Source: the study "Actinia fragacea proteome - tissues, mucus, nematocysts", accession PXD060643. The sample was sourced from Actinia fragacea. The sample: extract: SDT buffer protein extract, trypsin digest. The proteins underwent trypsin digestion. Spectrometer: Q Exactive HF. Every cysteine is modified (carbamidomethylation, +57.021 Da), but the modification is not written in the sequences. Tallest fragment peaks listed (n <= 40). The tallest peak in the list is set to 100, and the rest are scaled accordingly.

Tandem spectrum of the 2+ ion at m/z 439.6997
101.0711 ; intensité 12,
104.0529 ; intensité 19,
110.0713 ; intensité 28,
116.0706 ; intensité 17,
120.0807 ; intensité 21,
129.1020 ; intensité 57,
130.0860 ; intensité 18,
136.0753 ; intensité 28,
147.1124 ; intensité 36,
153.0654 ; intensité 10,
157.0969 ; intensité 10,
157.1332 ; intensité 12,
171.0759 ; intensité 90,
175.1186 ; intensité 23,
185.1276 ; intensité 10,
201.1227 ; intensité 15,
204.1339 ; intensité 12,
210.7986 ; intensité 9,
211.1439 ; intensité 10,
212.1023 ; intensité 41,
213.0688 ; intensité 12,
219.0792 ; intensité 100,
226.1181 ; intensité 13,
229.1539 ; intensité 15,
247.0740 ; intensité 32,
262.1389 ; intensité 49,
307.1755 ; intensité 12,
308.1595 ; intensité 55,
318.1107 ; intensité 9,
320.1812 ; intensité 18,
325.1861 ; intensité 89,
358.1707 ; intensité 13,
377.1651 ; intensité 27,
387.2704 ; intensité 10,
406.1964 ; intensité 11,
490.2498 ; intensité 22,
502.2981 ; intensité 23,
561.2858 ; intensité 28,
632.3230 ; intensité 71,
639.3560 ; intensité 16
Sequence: DMAALDDK (0.99)
PTMs: none | Elemental formula: C35H59N9O15S | Mass error: -0.3 ppm | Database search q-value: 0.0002 | Source protein: Spectrin beta chain (LOC116290061, A0A6P8HCV3) | Residues: 1047-1054 | Precursor neutral mass: 877.385 Da
Ions assigned:
101.0711 ; intensité 12 = unknown,
104.0529 ; intensité 19 = imm. M,
110.0713 ; intensité 28 = unknown,
116.0706 ; intensité 17 = unknown,
120.0807 ; intensité 21 = unknown,
129.1020 ; intensité 57 = y1-H2O,
130.0860 ; intensité 18 = y1-NH3,
136.0753 ; intensité 28 = unknown,
147.1124 ; intensité 36 = y1,
153.0654 ; intensité 10 = unknown,
157.0969 ; intensité 10 = unknown,
157.1332 ; intensité 12 = unknown,
171.0759 ; intensité 90 = unknown,
175.1186 ; intensité 23 = unknown,
185.1276 ; intensité 10 = unknown,
201.1227 ; intensité 15 = unknown,
204.1339 ; intensité 12 = unknown,
210.7986 ; intensité 9 = unknown,
211.1439 ; intensité 10 = unknown,
212.1023 ; intensité 41 = unknown,
213.0688 ; intensité 12 = unknown,
219.0792 ; intensité 100 = a2,
226.1181 ; intensité 13 = unknown,
229.1539 ; intensité 15 = unknown,
247.0740 ; intensité 32 = b2,
262.1389 ; intensité 49 = y2,
307.1755 ; intensité 12 = unknown,
308.1595 ; intensité 55 = unknown,
318.1107 ; intensité 9 = b3,
320.1812 ; intensité 18 = unknown,
325.1861 ; intensité 89 = unknown,
358.1707 ; intensité 13 = unknown,
377.1651 ; intensité 27 = y3,
387.2704 ; intensité 10 = unknown,
406.1964 ; intensité 11 = unknown,
490.2498 ; intensité 22 = y4,
502.2981 ; intensité 23 = unknown,
561.2858 ; intensité 28 = y5,
632.3230 ; intensité 71 = y6,
639.3560 ; intensité 16 = unknown